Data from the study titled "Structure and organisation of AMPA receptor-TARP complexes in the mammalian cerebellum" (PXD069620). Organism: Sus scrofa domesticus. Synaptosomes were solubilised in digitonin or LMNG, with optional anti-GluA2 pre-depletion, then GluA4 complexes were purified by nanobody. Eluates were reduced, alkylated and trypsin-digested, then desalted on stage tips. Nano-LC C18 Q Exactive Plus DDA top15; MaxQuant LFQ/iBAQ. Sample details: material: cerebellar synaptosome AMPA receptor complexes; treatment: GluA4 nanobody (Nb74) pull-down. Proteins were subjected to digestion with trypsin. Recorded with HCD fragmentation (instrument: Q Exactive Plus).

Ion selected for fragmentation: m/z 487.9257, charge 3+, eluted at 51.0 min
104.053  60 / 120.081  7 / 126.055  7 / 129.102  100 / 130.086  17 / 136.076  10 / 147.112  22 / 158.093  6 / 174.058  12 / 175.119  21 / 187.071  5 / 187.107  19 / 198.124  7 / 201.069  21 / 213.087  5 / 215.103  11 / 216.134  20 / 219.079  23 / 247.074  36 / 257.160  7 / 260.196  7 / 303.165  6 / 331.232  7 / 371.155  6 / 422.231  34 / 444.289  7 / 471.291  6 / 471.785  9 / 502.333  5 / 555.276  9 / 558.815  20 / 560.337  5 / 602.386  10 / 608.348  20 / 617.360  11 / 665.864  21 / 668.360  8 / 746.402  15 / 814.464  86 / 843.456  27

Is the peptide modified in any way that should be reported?
The answer is no.

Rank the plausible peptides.
MDVSSKPDLSAALK (0.99)

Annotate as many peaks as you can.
[(147.112, "y1"), (260.196, "y2"), (331.232, "y3"), (602.386, "y6"), (814.464, "y8"), (471.785, "y9(2+)"), (558.815, "y11(2+)"), (608.348, "y12(2+)"), (665.864, "y13(2+)"), (247.074, "b2"), (129.102, "y1-H2O"), (130.086, "y1-NH3"), (471.291, "y5-H2O"), (219.079, "a2"), (187.107, "int(VS)"), (198.124, "int(SK-H2O)"), (213.087, "int(PD)"), (215.103, "int(DV)"), (216.134, "int(SK)"), (303.165, "int(SSK)"), (555.276, "int(PDLSAA)"), (104.053, "imm(M)")]

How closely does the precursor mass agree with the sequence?
That is an error of +0.5 ppm, since the calculated m/z is 487.9254.